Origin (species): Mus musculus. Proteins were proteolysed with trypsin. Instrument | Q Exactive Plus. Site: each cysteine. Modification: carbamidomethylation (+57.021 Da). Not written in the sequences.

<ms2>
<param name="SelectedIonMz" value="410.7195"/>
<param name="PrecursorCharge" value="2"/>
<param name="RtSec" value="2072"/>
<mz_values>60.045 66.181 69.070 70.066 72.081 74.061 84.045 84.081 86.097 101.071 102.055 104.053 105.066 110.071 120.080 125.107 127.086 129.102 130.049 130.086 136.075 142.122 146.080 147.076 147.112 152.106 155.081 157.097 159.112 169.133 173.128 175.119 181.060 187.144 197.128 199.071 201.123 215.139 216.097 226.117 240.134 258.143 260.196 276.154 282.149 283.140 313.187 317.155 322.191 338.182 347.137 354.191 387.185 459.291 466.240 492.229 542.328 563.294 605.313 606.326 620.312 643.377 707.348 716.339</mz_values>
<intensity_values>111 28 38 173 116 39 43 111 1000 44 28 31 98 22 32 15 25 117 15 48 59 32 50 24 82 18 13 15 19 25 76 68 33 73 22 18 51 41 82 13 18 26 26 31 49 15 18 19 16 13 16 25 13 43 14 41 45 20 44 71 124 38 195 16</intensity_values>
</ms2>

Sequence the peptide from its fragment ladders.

The precursor m/z of 410.7195 at charge 2+ translates to a neutral mass of 819.424 Da.

Here is the y series, read from the C-terminus and starting from water plus a proton (19.018):
y1 175.119: +156.101 = R
y2 338.182: +163.063 = Y
y3 466.240: +128.058 = Q
y4 563.294: +97.054 = P
y5 620.312: +57.018 = G
y6 707.348: +87.036 = S
From the final y ion to the whole peptide (MH+): 113.08 = L/I

From a start of one proton (1.007), the b ions read from the N-terminal end:
b2 201.123: +200.116 = a gap that fits L/I + S, or T + V (order open)
b3 258.143: +57.020 = G

The sequence assigned to this spectrum is ISGPQYR, and its computed mass is 819.424 Da. Note that the steps do not separate L from I.

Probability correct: 99%
Matched peaks:
60.045,immonium S
70.066,immonium P
84.045,immonium Q-NH3
86.097,immonium L/I
101.071,immonium Q
127.086,internal GP-CO
136.075,immonium Y
155.081,internal GP
173.128,a2
175.119,y1
201.123,b2
226.117,internal PQ
240.134,b3-H2O
258.143,b3
282.149,y4++
283.140,internal GPQ
338.182,y2
466.240,y3
563.294,y4
620.312,y5
707.348,y6